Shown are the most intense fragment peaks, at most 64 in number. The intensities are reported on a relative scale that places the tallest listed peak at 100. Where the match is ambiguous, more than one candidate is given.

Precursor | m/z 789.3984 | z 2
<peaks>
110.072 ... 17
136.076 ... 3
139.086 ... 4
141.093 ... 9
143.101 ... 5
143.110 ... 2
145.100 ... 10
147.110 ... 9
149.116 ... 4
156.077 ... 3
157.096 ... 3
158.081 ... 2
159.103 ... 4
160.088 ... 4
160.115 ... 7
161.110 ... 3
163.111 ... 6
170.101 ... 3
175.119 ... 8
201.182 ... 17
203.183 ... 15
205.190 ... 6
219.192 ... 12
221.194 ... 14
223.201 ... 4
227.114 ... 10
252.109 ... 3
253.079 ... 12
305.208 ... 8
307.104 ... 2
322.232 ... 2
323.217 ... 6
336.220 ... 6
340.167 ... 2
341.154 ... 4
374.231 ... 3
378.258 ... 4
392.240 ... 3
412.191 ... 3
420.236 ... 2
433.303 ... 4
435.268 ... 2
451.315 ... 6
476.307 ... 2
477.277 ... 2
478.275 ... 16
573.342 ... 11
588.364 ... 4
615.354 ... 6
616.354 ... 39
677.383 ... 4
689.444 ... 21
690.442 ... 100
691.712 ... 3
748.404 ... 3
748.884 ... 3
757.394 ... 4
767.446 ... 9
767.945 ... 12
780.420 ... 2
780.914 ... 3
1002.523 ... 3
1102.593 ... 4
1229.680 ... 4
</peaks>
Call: [iTRAQ8plex]-SLGDAM[Oxidation]TGIANHA (0.70)
Precursor neutral mass: 1576.782 Da
Fragment ions:
<peaks>
110.072 ... 17 imm H
136.076 ... 3 n/a
139.086 ... 4 n/a
141.093 ... 9 n/a
143.101 ... 5 n/a
143.110 ... 2 n/a
145.100 ... 10 n/a
147.110 ... 9 n/a
149.116 ... 4 n/a
156.077 ... 3 n/a
157.096 ... 3 n/a
158.081 ... 2 n/a
159.103 ... 4 n/a
160.088 ... 4 n/a
160.115 ... 7 n/a
161.110 ... 3 n/a
163.111 ... 6 n/a
170.101 ... 3 n/a
175.119 ... 8 n/a
201.182 ... 17 n/a
203.183 ... 15 n/a
205.190 ... 6 n/a
219.192 ... 12 n/a
221.194 ... 14 n/a
223.201 ... 4 n/a
227.114 ... 10 y2+
252.109 ... 3 n/a
253.079 ... 12 n/a
305.208 ... 8 tag ion
307.104 ... 2 n/a
322.232 ... 2 n/a
323.217 ... 6 n/a
336.220 ... 6 n/a
340.167 ... 2 n/a
341.154 ... 4 y3+
374.231 ... 3 n/a
378.258 ... 4 n/a
392.240 ... 3 b1+
412.191 ... 3 y4+
420.236 ... 2 n/a
433.303 ... 4 n/a
435.268 ... 2 n/a
451.315 ... 6 n/a
476.307 ... 2 n/a
477.277 ... 2 n/a
478.275 ... 16 n/a
573.342 ... 11 n/a
588.364 ... 4 n/a
615.354 ... 6 n/a
616.354 ... 39 n/a
677.383 ... 4 b4+
689.444 ... 21 n/a
690.442 ... 100 n/a
691.712 ... 3 n/a
748.404 ... 3 b5+
748.884 ... 3 n/a
757.394 ... 4 precursor-CH4SO++
767.446 ... 9 n/a
767.945 ... 12 n/a
780.420 ... 2 n/a
780.914 ... 3 n/a
1002.523 ... 3 n/a
1102.593 ... 4 b9-CH4SO+
1229.680 ... 4 n/a
</peaks>

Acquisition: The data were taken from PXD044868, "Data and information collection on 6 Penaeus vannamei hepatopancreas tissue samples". organism=Penaeus vannamei. Experimental condition: material: hepatopancreas; treatment: white spot syndrome virus infection; time: 12 h post infection. Peptides were produced with trypsin as the protease. Spectra were acquired on Q Exactive HF.